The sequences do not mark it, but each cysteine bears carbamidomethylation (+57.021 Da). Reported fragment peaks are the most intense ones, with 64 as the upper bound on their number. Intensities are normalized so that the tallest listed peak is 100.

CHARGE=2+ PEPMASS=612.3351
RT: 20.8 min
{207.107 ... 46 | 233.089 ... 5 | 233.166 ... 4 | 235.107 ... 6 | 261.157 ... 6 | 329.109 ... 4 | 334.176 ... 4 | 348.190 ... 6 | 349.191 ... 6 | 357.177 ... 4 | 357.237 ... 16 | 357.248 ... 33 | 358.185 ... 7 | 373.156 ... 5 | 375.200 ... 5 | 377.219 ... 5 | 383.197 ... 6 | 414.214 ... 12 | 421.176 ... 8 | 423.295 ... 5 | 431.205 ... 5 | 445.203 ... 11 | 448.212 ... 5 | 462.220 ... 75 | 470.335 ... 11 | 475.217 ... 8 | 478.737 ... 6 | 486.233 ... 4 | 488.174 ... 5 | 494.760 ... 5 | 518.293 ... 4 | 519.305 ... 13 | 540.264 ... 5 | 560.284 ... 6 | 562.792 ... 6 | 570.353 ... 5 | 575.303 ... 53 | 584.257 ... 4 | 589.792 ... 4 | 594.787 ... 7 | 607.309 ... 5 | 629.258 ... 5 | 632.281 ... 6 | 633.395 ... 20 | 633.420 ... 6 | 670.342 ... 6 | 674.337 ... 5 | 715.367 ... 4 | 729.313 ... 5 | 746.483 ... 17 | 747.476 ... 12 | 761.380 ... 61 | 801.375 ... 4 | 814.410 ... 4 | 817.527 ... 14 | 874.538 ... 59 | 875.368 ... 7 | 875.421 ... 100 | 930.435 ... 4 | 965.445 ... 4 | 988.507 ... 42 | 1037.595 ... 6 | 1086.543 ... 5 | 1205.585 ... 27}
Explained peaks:
mz,ion
357.248,y3
470.335,y4
633.395,y5
746.483,y6
817.527,y7
874.538,y8
1037.595,y9
519.305,y9(2+)
348.190,int AIY
What it could be:
#1 DAYGAIYLPLK - 99%
Modifications: none; Elemental formula: C59H90N12O16; Matched intensity: 21%; Backbone bonds with an ion: 7 of 10; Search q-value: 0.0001; Protein: SET domain-containing protein 3 (SET3, P36124); Neutral mass: 1222.656 Da; Residues whose order the peaks leave open: D1-A2, P9-K11

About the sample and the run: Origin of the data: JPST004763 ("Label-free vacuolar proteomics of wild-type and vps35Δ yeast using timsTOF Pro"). Organism: Saccharomyces cerevisiae. The sample: strain: BY4741; material: isolated vacuoles; genotype: vps35 deletion; time: stationary phase. The peptides come from proteins digested with trypsin. The measurements were made on timsTOF Pro.